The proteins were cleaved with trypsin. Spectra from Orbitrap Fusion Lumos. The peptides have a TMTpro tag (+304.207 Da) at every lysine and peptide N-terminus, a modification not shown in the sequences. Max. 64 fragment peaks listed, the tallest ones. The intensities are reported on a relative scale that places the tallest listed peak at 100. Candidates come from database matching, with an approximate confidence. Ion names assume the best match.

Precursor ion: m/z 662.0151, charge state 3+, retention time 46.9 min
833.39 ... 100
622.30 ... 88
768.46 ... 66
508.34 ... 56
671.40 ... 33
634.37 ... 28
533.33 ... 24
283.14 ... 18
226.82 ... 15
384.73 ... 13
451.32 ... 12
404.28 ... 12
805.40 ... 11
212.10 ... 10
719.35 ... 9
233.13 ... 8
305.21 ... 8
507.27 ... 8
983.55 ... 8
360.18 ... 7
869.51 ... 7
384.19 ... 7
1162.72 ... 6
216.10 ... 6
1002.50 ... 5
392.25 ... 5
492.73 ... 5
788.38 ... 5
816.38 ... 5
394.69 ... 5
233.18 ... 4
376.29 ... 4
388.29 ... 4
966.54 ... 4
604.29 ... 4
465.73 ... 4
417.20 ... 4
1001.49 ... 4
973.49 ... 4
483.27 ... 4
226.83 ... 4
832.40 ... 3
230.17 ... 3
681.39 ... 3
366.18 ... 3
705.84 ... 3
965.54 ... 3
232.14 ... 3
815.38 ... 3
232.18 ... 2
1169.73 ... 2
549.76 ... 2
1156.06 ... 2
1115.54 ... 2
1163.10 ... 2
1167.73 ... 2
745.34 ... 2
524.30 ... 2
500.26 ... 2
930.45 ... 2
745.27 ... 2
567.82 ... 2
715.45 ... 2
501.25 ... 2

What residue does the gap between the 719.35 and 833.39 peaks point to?
Observed difference: 114.04. Matching residue: asparagine (N). Residue mass: 114.04.

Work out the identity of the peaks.
451.32  y1 +K
508.34  y2 +G
671.40  y3 +Y
768.46  y4 +P
384.73  y4(2+)
869.51  y5 +T
983.55  y6 +N
392.25  b1 +S
507.27  b2 +D
622.30  b3 +D
719.35  b4 +P
833.39  b5 +N
930.45  b6 +P
1001.49  b7 +A
1115.54  b8 +N
965.54  y6-H2O
483.27  y6-H2O(2+)
788.38  y12-NH3(2+)
604.29  b3-H2O
815.38  b5-H2O
805.40  a5
973.49  a7
212.10  internal-PN
216.10  internal-NT
283.14  internal-NPA
384.19  internal-PANT
305.21  cleaved tag

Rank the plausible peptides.
SDDPNPANTPYGK
Posterior probability: 0.99